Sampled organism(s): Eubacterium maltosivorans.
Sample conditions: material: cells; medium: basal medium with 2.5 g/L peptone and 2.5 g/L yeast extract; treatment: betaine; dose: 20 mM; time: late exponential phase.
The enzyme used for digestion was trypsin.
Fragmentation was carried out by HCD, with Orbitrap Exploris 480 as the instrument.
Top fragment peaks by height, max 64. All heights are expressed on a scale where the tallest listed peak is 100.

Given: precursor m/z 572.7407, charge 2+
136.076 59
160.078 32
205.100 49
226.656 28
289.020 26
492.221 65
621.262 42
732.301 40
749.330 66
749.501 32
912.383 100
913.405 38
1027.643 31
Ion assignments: 492.22 y4; 621.26 y5 +E; 749.33 y6 +Q; 912.38 y7 +Y; 732.30 y6-17; 205.10 a2; 136.08 imm Y
Match: MTYQEAMDR (prob. 0.99)
Monoisotopic mass: 1143.4689 Da
Explained intensity: 69%
Bonds covered: 4 of 8
Protein match: Aspartate--tRNA ligase (aspS, A0A4P9CEJ2)
Position in protein: 278-286
Taxon: Eubacterium maltosivorans